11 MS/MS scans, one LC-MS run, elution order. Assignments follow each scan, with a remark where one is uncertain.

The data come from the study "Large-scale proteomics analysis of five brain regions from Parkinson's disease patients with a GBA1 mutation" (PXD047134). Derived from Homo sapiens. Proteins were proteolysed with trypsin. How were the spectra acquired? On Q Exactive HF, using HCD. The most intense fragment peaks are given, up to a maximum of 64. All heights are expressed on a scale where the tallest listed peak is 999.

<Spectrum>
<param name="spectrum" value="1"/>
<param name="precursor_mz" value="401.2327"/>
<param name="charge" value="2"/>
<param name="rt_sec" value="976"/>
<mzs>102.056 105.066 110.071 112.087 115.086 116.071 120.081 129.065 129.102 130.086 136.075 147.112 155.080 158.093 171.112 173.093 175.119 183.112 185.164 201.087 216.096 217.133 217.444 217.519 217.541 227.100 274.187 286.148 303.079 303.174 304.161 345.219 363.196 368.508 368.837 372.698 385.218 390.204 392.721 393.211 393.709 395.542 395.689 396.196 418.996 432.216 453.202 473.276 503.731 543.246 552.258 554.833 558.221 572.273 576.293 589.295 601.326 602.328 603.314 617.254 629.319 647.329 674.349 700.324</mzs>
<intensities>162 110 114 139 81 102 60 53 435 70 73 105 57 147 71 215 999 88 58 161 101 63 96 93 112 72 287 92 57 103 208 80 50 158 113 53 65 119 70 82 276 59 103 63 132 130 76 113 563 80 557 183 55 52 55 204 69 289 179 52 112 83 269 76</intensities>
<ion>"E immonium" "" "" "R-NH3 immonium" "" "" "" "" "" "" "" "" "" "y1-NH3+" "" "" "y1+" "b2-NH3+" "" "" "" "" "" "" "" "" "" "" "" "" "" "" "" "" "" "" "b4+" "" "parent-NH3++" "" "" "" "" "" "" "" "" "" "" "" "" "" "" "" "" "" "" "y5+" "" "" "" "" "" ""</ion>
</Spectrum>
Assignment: KAGQELR, probability 0.75; or AKEIGQR, probability 0.10
Another sequence also explains some of the peaks.

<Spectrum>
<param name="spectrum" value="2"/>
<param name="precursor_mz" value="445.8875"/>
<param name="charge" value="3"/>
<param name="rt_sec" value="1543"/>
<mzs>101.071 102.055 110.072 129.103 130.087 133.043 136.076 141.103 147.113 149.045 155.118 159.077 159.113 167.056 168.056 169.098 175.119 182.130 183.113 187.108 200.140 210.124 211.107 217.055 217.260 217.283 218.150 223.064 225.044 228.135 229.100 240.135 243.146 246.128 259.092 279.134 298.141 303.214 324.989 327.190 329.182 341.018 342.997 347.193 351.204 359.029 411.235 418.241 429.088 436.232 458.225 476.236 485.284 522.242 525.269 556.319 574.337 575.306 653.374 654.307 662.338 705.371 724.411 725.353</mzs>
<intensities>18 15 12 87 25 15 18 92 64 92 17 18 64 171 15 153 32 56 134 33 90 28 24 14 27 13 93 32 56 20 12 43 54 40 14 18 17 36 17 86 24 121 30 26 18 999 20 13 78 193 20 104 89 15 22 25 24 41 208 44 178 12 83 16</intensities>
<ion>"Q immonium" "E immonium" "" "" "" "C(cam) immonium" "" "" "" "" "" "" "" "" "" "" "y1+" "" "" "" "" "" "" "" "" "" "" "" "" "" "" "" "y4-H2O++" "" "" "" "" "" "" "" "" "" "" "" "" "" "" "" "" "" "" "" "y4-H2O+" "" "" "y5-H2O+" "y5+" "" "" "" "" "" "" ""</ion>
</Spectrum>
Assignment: TTNRC[Carbamidomethyl]EALSQR, probability 0.60; or TSPTKEQSEAEK as its M+1 isotope, probability 0.15
Another sequence also explains some of the peaks.
Further peaks fit a co-eluting peptide: QVSVEEAK, charge 2, m/z 445.24; its peaks: 147.113 (y1+); 218.150 (y2+); 228.135 (b2+); 347.193 (y3+); 476.236 (y4+); 575.306 (y5+); 662.338 (y6+)

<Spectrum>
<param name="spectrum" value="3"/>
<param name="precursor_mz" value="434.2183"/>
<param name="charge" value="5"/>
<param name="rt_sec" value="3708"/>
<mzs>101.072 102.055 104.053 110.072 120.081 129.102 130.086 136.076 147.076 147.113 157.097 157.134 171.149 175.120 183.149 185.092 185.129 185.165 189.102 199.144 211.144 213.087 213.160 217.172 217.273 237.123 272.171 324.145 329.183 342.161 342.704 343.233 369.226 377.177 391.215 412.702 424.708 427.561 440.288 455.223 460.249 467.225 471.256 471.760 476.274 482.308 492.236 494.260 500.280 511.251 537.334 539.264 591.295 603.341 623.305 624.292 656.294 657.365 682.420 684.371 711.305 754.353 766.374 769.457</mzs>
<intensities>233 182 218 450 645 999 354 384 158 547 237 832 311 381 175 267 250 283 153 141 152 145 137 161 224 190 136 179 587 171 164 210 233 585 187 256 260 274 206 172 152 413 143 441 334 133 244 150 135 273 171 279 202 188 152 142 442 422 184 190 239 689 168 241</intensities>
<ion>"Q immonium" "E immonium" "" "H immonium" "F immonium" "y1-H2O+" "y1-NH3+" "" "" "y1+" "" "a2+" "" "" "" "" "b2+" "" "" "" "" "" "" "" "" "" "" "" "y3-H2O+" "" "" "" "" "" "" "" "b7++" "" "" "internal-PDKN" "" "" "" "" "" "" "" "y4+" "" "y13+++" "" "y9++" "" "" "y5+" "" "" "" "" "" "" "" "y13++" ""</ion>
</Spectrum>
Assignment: ALQWHPDKNPDNKEFAEK, probability 0.90
Theoretical neutral mass: 2166.0494 Da
Backbone bonds with an ion: 7 of 17
Protein's organism: Homo sapiens

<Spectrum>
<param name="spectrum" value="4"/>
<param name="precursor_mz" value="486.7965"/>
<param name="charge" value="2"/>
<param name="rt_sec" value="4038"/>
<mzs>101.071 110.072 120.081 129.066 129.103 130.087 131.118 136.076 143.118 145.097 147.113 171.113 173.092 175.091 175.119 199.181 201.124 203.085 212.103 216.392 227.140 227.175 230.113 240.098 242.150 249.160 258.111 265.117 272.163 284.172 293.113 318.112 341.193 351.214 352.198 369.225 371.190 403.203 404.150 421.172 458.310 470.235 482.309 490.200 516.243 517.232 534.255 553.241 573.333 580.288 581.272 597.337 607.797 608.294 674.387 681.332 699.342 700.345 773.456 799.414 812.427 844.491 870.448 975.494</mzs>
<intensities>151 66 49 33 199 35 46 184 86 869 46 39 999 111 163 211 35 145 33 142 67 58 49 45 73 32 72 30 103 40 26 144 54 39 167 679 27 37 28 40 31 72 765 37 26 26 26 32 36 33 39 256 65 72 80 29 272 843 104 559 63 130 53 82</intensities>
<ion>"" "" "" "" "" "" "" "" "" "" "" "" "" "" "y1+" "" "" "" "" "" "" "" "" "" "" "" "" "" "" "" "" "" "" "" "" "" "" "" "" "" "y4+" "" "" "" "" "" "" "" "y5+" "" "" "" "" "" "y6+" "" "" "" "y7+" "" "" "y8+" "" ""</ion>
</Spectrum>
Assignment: KAVTDLLGR, probability 0.90
Theoretical neutral mass: 971.5764 Da
Backbone bonds with an ion: 6 of 8
Protein's organism: Homo sapiens

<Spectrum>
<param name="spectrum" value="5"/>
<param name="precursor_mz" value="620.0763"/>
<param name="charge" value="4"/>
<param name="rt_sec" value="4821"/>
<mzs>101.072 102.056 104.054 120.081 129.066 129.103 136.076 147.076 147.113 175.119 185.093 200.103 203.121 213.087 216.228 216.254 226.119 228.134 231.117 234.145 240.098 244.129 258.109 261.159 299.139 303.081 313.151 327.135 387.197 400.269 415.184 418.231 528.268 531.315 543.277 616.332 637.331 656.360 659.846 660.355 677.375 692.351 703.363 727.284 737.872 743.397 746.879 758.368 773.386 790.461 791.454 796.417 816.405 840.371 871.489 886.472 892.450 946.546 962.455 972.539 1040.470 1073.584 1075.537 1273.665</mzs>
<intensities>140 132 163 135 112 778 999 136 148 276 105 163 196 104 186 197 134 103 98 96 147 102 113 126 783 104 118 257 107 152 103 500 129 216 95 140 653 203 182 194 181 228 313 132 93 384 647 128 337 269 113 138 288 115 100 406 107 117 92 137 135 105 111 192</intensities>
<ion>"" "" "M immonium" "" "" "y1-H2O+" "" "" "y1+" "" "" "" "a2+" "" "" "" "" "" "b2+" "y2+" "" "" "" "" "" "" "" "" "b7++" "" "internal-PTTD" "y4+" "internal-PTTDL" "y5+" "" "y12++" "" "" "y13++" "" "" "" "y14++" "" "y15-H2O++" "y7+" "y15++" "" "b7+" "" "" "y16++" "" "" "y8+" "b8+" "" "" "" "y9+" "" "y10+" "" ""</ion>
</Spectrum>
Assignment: MVKPTTDLVSSSSATTKPDIPSSK, probability 0.99
Theoretical neutral mass: 2476.2731 Da
Backbone bonds with an ion: 15 of 23
Protein's organism: Homo sapiens

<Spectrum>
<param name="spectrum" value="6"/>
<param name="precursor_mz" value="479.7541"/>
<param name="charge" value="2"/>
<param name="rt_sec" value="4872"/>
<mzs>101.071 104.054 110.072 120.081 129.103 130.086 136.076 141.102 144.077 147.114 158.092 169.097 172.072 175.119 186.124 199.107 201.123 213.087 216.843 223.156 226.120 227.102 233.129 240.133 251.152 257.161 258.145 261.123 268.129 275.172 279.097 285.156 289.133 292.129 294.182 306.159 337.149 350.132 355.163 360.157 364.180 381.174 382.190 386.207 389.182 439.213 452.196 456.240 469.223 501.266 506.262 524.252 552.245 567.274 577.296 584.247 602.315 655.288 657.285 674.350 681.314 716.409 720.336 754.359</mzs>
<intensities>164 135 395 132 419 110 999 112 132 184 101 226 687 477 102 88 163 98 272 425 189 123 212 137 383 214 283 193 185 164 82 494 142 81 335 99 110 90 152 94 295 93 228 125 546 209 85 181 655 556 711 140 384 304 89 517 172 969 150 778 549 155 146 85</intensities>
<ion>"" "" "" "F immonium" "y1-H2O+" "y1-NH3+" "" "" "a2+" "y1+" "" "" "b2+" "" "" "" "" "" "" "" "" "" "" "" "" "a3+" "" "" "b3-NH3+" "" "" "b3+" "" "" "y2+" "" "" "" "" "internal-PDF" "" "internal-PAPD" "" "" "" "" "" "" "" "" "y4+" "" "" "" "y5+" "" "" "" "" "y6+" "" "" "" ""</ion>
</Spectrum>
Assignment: NGLPAPDFK, probability 0.99
Theoretical neutral mass: 957.4920 Da
Backbone bonds with an ion: 6 of 8
Protein's organism: Homo sapiens
Further peaks fit a co-eluting peptide: HIMGQNVADYMR, charge 3, m/z 478.89; its peaks: 175.119 (y1+); 251.152 (b2+); 306.159 (y2+); 382.190 (b3+); 439.213 (b4+); 469.223 (y3+); 567.274 (b5+); 584.247 (y4+); 655.288 (y5+); 681.314 (b6+); 754.359 (y6+)

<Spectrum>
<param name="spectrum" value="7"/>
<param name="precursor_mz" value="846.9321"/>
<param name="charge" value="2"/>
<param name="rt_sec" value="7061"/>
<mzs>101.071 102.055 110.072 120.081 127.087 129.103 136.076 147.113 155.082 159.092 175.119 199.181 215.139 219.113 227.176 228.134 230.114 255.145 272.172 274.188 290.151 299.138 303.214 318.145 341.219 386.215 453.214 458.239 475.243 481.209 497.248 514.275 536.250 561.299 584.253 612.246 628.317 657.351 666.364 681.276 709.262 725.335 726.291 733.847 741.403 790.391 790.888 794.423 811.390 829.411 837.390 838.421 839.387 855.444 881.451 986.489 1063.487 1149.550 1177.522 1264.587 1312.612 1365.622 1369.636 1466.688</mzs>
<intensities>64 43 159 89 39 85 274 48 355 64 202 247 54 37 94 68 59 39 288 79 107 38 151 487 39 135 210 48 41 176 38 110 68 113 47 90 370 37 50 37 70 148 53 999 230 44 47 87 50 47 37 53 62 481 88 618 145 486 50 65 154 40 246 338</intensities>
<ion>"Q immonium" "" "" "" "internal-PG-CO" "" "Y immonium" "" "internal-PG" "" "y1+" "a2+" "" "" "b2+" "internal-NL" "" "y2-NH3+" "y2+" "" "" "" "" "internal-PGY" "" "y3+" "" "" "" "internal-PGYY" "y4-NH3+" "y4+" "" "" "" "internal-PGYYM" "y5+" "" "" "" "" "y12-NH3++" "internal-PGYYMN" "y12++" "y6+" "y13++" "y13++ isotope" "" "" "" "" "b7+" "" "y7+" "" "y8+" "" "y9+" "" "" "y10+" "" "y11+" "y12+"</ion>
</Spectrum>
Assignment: LLPGYYMNLNQNPR, probability 0.99
Theoretical neutral mass: 1691.8454 Da
Backbone bonds with an ion: 13 of 13

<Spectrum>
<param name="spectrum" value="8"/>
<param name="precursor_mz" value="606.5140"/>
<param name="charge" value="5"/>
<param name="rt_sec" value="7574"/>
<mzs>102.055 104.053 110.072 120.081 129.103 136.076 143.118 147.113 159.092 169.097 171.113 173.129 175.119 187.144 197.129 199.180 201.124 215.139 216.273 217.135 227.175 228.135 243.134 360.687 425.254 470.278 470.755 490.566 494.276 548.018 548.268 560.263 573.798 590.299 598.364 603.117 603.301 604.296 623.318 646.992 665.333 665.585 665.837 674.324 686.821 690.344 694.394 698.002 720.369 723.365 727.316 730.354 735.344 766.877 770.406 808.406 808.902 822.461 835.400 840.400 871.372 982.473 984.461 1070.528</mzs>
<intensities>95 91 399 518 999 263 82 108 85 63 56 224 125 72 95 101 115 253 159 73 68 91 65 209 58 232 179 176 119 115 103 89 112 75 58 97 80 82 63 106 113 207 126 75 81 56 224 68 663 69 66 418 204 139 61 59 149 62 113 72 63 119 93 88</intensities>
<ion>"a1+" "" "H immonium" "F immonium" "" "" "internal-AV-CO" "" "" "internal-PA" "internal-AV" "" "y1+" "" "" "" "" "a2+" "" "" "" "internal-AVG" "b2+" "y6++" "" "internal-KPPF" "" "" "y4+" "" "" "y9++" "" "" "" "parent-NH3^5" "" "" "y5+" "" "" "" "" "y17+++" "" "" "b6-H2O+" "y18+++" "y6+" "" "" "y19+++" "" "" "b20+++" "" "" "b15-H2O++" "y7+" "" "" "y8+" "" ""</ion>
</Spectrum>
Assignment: EIKPPFKPAVGRPEDTFHFDPEFTAR, probability 0.90
Theoretical neutral mass: 3027.5243 Da
Backbone bonds with an ion: 11 of 25
Protein's organism: Homo sapiens

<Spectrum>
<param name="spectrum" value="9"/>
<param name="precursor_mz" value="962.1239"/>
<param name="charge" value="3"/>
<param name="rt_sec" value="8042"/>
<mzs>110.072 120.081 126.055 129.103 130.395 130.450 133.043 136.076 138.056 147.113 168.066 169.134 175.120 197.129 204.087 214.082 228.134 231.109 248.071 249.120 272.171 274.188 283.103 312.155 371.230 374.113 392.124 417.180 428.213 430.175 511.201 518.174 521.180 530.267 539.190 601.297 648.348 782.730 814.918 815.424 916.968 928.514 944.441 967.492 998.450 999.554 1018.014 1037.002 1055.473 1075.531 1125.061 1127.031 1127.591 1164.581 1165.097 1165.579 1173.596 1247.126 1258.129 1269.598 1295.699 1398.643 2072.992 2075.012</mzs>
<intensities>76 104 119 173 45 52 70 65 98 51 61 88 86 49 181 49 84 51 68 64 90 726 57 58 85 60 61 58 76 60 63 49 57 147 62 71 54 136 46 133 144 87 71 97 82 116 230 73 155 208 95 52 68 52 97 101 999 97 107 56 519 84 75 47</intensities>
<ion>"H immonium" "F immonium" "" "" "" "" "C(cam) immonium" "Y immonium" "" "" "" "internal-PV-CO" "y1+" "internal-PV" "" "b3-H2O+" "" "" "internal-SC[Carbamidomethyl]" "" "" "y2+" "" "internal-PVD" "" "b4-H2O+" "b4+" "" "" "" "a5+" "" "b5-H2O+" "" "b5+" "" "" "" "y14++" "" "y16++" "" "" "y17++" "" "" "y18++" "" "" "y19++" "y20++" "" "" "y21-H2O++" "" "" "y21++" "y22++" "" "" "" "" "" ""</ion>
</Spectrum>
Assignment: GSSC[Carbamidomethyl]FPVDTTGFC[Carbamidomethyl]LHSAIYAARPDVR, probability 0.90
Theoretical neutral mass: 2883.3432 Da
Backbone bonds with an ion: 10 of 25
Protein's organism: Homo sapiens

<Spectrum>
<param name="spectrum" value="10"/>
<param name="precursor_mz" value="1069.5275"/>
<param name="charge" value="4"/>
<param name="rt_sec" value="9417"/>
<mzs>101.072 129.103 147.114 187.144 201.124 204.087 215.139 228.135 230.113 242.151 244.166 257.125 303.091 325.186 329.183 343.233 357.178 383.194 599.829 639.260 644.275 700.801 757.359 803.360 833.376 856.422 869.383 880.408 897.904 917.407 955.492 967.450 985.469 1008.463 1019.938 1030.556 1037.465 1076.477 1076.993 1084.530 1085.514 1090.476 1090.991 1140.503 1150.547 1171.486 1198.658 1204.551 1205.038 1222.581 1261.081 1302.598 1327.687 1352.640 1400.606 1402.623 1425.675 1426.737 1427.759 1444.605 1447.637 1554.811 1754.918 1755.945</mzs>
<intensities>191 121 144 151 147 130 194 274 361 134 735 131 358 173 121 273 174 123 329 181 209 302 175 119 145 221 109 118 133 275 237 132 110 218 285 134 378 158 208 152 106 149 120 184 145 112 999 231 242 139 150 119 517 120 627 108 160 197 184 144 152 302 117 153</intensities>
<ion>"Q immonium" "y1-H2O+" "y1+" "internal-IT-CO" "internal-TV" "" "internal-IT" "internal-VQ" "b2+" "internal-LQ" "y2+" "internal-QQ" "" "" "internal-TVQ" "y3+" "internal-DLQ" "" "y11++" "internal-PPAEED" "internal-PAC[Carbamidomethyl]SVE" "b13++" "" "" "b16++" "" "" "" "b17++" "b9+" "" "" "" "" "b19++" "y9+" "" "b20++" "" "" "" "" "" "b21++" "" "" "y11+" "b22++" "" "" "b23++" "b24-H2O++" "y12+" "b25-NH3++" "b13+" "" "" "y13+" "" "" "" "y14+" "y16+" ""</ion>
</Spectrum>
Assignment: TQSSGQDGRPQEEPPAEEDLQQITVQVEPAC[Carbamidomethyl]SVEIVVPK, probability 0.90
Theoretical neutral mass: 4274.0649 Da
Backbone bonds with an ion: 18 of 38
Protein's organism: Homo sapiens

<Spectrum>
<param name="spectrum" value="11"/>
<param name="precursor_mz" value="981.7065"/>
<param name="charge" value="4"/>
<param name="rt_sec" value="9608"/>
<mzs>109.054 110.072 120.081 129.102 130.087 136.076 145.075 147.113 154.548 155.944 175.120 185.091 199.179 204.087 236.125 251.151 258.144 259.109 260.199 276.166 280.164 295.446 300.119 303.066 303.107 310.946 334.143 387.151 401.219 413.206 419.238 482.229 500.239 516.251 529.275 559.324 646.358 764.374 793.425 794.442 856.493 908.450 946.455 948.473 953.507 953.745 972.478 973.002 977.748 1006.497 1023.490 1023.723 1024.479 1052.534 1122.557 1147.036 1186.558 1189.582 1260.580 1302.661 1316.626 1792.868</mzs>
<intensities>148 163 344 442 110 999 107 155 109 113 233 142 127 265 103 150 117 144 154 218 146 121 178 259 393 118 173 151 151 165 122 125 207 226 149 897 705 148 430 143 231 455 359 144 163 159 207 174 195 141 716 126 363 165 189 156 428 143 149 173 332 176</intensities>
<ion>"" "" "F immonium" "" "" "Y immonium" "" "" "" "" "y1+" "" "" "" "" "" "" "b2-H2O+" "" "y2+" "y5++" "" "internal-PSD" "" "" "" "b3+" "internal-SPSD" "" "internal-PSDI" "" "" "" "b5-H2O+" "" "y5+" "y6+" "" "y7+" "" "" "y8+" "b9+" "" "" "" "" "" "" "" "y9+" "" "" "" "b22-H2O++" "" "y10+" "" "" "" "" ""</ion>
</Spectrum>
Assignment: EFGISPSDIPFSQGSGSRPDLSPSYEYDDFSPSVTR, probability 0.90
Theoretical neutral mass: 3922.7810 Da
Backbone bonds with an ion: 10 of 35
Protein's organism: Homo sapiens